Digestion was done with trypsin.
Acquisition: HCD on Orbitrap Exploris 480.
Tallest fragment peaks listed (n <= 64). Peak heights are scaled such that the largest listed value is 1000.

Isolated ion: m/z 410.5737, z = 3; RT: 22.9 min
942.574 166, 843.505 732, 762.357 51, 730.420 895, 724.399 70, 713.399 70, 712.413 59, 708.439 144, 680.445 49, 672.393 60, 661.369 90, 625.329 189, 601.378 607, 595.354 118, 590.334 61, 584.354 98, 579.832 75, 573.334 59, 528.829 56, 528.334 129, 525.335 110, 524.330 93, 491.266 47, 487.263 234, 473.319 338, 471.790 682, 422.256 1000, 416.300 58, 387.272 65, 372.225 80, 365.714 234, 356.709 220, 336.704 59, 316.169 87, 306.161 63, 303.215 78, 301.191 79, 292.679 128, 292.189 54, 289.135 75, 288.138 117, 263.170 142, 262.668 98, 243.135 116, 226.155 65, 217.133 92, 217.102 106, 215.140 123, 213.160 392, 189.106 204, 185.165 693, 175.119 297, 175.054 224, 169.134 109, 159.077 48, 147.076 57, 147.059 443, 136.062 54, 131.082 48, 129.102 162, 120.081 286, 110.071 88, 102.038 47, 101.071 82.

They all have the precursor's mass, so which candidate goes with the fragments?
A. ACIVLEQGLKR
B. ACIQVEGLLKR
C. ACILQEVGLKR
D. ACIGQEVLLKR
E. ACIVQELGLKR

Select A (ACIVLEQGLKR).

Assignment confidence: near certain, 99%
Interpreted peaks:
y1	175.119
y2	303.215
y3	416.300
y4	473.319
y5	601.378
y5^2	301.191
y6	730.420
y6^2	365.714
y7	843.505
y7^2	422.256
y8	942.574
y8^2	471.790
y9^2	528.334
y10^2	579.832
b2	175.054
b3	288.138
y5-NH3	584.354
y5-NH3^2	292.679
y6-H2O	712.413
y6-NH3	713.399
y6-H2O^2	356.709
a2	147.059
IV-CO internal	185.165
CI-CO internal	189.106
IV internal	213.160
LE-CO internal	215.140
CI internal	217.102
LE internal	243.135
CIV internal	316.169
imm. Q	101.071